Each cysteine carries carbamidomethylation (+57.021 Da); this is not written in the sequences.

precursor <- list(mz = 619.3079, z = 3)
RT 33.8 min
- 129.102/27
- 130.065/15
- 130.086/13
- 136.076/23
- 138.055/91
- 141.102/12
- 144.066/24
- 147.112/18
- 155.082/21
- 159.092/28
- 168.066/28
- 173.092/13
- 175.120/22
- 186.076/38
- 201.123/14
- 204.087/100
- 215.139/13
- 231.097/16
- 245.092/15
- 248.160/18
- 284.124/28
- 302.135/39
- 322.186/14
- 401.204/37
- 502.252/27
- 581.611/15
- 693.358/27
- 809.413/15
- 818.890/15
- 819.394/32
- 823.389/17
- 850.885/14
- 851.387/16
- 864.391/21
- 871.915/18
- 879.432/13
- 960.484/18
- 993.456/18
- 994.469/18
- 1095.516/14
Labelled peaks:
y1+ +K	147.11
y2+ +T	248.16
y6+	693.36
y7+ +W	879.43
y14++	823.39
y15++ +P	871.92
y15+++	581.61
y1-H2O+	129.10
y1-NH3+	130.09
imm. W	159.09
Call: IPASQHTQNWSATWTK
Chance of being right: 90%
Molecular formula: C83H122N24O25 | Calculated monoisotopic mass: 1854.9013 Da | Intensity explained: 20% | Bond coverage: 6 of 15 | Source protein: Vinexin (SORBS3, O60504) | Protein's organism: Homo sapiens | Observed mass: 1854.902 Da | Order taken from the database: A3-N9, S11-W14

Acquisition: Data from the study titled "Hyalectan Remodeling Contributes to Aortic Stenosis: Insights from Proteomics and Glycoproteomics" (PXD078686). Sample origin: Homo sapiens. Human aortic valve leaflets from heart transplant donors (controls) and from patients with calcific aortic valve disease, the latter split into noncalcified and calcified regions, were profiled by extracellular matrix proteomics to study hyalectan remodelling. This dataset holds the guanidine hydrochloride (core matrisome) extracts. Experimental condition: material: aortic valve leaflet; extract: 4 M guanidine hydrochloride extract (core matrisome), deglycosylated. Peptides were produced with trypsin as the protease. MS instrument: Q Exactive HF | fragmentation: HCD.